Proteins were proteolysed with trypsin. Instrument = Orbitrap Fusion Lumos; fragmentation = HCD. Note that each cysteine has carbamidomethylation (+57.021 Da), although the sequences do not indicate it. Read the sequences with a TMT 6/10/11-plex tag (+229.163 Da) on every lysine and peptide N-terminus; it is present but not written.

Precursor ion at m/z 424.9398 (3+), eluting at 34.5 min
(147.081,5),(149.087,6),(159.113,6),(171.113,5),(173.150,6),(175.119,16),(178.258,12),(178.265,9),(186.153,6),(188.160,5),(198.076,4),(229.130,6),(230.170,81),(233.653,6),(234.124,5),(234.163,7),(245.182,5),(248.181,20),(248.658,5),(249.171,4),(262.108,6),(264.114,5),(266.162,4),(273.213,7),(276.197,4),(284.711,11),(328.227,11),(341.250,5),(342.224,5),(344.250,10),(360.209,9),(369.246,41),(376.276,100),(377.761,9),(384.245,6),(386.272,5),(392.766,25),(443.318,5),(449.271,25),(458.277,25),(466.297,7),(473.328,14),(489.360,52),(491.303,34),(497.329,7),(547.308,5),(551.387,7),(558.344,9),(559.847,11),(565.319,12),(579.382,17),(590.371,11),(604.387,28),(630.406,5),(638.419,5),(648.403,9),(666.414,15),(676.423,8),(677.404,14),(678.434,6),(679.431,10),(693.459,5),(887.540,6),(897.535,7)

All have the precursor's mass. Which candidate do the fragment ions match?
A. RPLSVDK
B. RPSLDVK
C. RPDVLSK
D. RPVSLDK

A (RPLSVDK). Match counts for b and y ions: 9 for A, 7 for B, 5 for C and 7 for D.

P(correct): 0.99
Peak labels: 376.28: y1 | 230.17: whole tag | 491.30: y2 | 449.27: b6++ | 579.38: b3-NH3 | 666.41: b4-NH3 | 677.40: y4 | 590.37: y3 | 897.54: b6 | 466.30: b2-NH3 | 887.54: y6 | 233.65: b2-NH3++ | 342.22: b4++ | 386.27: b1